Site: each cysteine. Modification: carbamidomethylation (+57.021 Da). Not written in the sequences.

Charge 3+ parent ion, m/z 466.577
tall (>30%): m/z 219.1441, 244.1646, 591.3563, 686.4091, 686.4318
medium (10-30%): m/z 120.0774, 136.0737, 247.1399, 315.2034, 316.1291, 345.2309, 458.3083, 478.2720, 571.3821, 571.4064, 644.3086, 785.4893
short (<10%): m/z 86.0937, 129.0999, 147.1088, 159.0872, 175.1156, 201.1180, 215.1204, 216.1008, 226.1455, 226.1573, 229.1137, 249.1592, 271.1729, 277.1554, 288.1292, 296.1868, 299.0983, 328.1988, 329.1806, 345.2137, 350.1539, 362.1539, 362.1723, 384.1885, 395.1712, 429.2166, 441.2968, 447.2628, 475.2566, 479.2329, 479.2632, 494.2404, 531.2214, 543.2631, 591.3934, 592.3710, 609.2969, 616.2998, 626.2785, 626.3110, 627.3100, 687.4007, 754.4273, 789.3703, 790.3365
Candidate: WELNTYLYAPK - confident, 99%
Molecular formula: C68H96N14O18
Theoretical neutral mass: 1396.7027 Da
Intensity explained: 29%
Bond coverage: 8 of 10
From protein: Protein O-GlcNAcase (OGA, O60502)
Protein positions: 88-98
Species: Homo sapiens
Observed mass: 1396.709 Da
Ion assignments: 86.0937: immonium L/I, 136.0737: immonium Y, 226.1573: y2-18, 244.1646: y2, 288.1292: a2, 296.1868: y5^2, 315.2034: y3, 316.1291: b2, 429.2166: b3, 478.2720: y4, 543.2631: b4, 591.3563: y5, 644.3086: b5, 754.4273: y6, 789.3703: b6-18, 790.3365: b6-17

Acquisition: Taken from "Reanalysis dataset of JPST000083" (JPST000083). The biological source of the sample is Homo sapiens. iPSC protein digest analysed without prefractionation on a two-meter monolithic silica C18 capillary column coupled to a TripleTOF 5600; data searched with ProteinPilot, X!Tandem and Comet against UniProt/Swiss-Prot human. Experimental condition: strain: 414C2 induced pluripotent stem cell line; material: cells. enzyme=trypsin. Mass spectrometer used: TripleTOF 5600.